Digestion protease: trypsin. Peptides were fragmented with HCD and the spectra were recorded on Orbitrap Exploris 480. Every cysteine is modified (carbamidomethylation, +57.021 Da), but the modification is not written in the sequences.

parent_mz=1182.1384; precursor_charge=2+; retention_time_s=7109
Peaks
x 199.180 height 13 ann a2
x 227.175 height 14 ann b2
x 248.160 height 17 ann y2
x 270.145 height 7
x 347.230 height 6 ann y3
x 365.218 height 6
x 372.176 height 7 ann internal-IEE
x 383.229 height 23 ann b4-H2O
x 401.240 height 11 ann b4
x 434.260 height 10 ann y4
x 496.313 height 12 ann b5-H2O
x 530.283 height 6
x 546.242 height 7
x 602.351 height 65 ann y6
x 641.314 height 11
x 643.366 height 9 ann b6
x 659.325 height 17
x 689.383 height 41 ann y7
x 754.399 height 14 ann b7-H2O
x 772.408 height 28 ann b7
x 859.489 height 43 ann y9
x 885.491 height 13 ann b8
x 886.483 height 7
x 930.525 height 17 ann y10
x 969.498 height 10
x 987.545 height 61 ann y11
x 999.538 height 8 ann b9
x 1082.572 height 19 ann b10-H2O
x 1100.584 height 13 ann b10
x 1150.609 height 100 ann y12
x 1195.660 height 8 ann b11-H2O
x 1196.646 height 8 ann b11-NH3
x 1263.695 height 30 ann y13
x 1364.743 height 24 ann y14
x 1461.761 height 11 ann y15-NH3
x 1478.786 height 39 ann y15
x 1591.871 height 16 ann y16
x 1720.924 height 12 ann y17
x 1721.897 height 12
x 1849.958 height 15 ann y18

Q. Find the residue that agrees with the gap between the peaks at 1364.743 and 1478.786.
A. The observed gap, 114.043, agrees with the residue mass of asparagine (N), 114.043.

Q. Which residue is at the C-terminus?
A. Lysine (K)

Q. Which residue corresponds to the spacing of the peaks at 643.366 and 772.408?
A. The gap equals 129.042 and corresponds to glutamate (E), which has a residue mass of 129.043.

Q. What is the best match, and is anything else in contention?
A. IISSIEELNTIYGAGLSPASVTK
Confidence: confident, 99%
Also possible: none

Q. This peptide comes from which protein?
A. Pyridoxamine 5'-phosphate oxidase N-terminal domain-containing protein (RL2706, Q1MFS8, Rhizobium johnstonii), residues 3 to 25; it is shared, with other genes numbering 13.

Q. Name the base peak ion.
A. At m/z 1150.609: y12, corresponding to the last 12 residues (YGAGLSPASVTK), charge 1+.

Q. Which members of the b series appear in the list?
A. b2, b4, b6, b7, b8, b9 and b10.